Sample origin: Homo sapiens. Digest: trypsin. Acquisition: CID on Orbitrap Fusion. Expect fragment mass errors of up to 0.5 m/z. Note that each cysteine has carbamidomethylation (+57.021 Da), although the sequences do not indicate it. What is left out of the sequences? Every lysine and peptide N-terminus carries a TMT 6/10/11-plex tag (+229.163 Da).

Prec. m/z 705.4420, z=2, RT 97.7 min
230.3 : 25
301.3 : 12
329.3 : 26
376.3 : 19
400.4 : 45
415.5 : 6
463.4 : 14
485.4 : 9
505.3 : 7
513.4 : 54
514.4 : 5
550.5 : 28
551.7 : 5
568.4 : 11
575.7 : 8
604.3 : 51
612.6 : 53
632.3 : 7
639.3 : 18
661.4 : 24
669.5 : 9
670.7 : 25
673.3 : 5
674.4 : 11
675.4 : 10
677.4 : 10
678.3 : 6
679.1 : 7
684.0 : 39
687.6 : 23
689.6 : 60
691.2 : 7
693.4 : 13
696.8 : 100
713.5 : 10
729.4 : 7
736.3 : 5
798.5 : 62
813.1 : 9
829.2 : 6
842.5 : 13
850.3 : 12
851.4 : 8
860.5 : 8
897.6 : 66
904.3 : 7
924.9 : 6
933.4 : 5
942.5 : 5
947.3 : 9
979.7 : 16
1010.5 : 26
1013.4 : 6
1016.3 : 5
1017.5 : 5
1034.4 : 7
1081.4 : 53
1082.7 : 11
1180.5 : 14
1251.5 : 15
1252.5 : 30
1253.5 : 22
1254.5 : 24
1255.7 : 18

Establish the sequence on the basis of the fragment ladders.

The neutral mass is 1408.869 Da for the 2+ precursor at m/z 705.4420.

y series, read from the C-terminus, beginning at water plus a proton (19.018):
y1 376.3: +357.3 = K(+229.16)
y2 463.4: +87.1 = S
y3 550.5: +87.1 = S
y5 798.5: +248.0 = possibly F + T, or M(+15.99) + T
y6 897.6: +99.1 = V
y7 1010.5: +112.9 = L/I
Interval from the last y ion to the full peptide (MH+): 399.4 = possibly A + V, or G + L/I, after taking off the terminal +229.16

b series, read from the N-terminus, beginning at a proton (1.007):
b1 329.3: +328.3 = V with the terminal +229.16
b2 400.4: +71.1 = A
b3 513.4: +113.0 = L/I
b4 612.6: +99.2 = V
b5 713.5: +100.9 = T

From b 713.5, y 550.5 and the neutral mass: 146.9 = F

For the matched peptide, VAIVTFSSK, the calculated mass is 1408.870 Da. Note that the steps do not separate L from I.

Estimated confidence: high, 99%
Marked peaks:
301.3	a1
329.3	b1
376.3	y1
400.4	b2
463.4	y2
485.4	a3
513.4	b3
514.4	b3 M+1
550.5	y3
551.7	y3 M+1
612.6	b4
696.8	p-H2O^2+
713.5	b5
798.5	y5
897.6	y6
1010.5	y7